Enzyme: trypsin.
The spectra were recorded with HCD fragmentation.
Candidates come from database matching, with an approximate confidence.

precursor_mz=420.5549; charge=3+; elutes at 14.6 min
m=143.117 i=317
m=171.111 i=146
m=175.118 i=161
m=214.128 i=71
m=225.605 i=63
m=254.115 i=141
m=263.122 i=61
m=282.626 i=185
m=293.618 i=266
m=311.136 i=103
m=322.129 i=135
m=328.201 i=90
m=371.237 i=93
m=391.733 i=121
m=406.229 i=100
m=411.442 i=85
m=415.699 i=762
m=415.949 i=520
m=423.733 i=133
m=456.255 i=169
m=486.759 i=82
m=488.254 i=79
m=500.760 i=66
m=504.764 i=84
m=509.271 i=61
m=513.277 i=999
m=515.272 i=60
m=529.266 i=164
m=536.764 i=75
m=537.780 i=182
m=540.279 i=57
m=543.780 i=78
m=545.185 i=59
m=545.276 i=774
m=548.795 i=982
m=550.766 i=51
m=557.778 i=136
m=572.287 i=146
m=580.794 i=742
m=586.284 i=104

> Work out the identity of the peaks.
{"y1 +R": 175.118, "y3 +PV": 371.237, "y7++": 423.733, "y8++ +E": 488.254, "y9++ +N": 545.276, "y10++ +A": 580.794, "b2 +VA": 171.111, "y7-CH4SO++": 391.733, "y8-CH4SO++": 456.255, "y9-CH4SO++": 513.277, "y9-NH3++": 536.764, "y10-CH4SO++": 548.795, "y10-NH3++": 572.287, "a2": 143.117}

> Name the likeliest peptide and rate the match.
VANETM(ox)ARPVR (confidence 99%)

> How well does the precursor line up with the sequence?
The calculated value is m/z 420.5557, and the resulting error is -1.9 ppm.

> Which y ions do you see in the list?
y1, y3, y7, y8, y9 and y10.

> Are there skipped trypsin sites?
Zero.

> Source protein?
BY PROTMAP: gi|342319196|gb|EGU11146.1| 5-oxoprolinase [Rhodotorula glutinis ATCC 204091] (FGENESH: predicted gene_10.205, A0A0K3CLD3, Rhodotorula toruloides), residues 516 to 526; the same sequence is also encoded elsewhere (other genes: 2).